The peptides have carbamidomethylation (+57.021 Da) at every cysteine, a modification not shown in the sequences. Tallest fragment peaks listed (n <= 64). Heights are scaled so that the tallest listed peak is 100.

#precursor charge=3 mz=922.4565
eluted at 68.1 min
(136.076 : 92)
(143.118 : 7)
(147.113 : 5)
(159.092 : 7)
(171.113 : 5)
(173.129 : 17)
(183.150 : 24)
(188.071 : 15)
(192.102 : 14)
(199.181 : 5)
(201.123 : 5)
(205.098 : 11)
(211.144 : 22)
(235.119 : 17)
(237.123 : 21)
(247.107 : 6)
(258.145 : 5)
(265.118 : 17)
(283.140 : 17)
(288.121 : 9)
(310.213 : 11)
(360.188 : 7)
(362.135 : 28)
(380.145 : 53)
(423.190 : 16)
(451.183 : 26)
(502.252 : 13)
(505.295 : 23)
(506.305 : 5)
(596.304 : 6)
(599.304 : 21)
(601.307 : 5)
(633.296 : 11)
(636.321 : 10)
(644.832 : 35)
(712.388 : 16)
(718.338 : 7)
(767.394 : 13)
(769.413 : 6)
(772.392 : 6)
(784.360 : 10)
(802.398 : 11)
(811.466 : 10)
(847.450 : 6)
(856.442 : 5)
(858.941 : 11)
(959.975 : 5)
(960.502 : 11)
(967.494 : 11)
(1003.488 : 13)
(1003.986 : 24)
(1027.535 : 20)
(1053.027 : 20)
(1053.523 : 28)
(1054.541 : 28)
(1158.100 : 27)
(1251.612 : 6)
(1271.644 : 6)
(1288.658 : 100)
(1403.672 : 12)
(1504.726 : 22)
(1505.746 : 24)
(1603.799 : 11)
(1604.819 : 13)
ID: YTDAPIVSSDIVTDPHSSIFDSGLTK
Confidence in the match: 99%
Modified residues: none; Theoretical neutral mass: 2764.3443 Da; Intensity explained: 74%; Bond coverage: 16 of 25; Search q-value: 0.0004; Order taken from the database: Y1-T2, P5-I6, S9-D10, S17-I19, F20-D21, S22-T25
Assignments: 147.113 = y(1), 505.295 = y(5), 767.394 = y(7), 1054.541 = y(10), 596.304 = y(11)++, 1288.658 = y(12), 644.832 = y(12)++, 1403.672 = y(13), 1504.726 = y(14), 1603.799 = y(15), 802.398 = y(15)++, 858.941 = y(16)++, 959.975 = y(18)++, 1003.488 = y(19)++, 1053.027 = y(20)++, 1158.100 = y(22)++, 265.118 = b(2), 380.145 = b(3), 451.183 = b(4), 201.123 = y(4)-NH3++, 636.321 = y(12)-NH3++, 247.107 = b(2)-H2O, 362.135 = b(3)-H2O, 237.123 = a(2), 423.190 = a(4), 143.118 = internal GL-CO, 171.113 = internal GL, 183.150 = internal PI-CO, 211.144 = internal PI, 235.119 = internal PH, 258.145 = internal SGL, 288.121 = internal TDA, 310.213 = internal PIV, 599.304 = internal PIVSSD, 136.076 = immonium Y, 1003.986 = y(19)++ M+1, 1053.523 = y(20)++ M+1

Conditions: Protease for the digest: trypsin. Instrument = Q Exactive; fragmentation = HCD.